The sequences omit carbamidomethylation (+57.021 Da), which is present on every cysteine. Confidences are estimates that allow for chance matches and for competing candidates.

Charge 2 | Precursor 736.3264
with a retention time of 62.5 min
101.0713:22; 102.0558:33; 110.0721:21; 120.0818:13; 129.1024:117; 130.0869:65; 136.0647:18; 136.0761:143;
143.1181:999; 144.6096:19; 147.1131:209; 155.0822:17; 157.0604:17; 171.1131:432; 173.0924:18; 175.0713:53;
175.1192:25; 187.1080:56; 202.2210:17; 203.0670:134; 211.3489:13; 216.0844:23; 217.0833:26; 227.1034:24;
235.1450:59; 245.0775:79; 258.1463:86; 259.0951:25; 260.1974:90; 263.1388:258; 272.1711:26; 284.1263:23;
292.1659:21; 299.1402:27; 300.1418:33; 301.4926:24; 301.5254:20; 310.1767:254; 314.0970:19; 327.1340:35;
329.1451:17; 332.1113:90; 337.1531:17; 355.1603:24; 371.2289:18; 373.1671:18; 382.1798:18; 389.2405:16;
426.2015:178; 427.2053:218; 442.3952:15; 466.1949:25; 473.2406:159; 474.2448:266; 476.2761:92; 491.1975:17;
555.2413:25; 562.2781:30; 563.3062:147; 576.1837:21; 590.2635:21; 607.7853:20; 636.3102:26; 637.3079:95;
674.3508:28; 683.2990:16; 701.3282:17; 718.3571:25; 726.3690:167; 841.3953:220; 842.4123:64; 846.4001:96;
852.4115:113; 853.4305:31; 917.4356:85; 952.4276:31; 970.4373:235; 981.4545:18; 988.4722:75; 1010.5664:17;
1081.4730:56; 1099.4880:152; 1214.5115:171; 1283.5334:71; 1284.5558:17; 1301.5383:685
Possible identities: {"AVSDEEDYSSEIK": 0.99}
PTMs: none; Molecular formula: C61H94N14O28; Calculated monoisotopic mass: 1470.6362 Da; Precursor error: +1.4 ppm; Intensity explained: 63%; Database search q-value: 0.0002; Measured neutral mass: 1470.638 Da; Cleavage: one end was not made by the enzyme; Order not shown by the fragments: A1-V2
What each peak is: 147.1131 y1 | 260.1974 y2 | 389.2405 y3 | 476.2761 y4 | 563.3062 y5 | 726.3690 y6 | 841.3953 y7 | 970.4373 y8 | 1099.4880 y9 | 1214.5115 y10 | 1301.5383 y11 | 171.1131 b2 | 258.1463 b3 | 129.1024 y1-H2O | 130.0869 y1-NH3 | 371.2289 y3-H2O | 952.4276 y8-H2O | 1081.4730 y9-H2O | 1283.5334 y11-H2O | 355.1603 b4-H2O | 143.1181 a2 | 157.0604 internal SS-H2O | 175.0713 internal SS | 187.1080 internal VS | 203.0670 internal SD | 217.0833 internal SE | 245.0775 internal DE | 259.0951 internal EE | 314.0970 internal SDE-H2O | 332.1113 internal SDE | 102.0558 E immonium | 136.0761 Y immonium

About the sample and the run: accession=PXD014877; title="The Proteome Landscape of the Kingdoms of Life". The protease here was trypsin. Peptides were fragmented with HCD and the spectra were recorded on Q Exactive.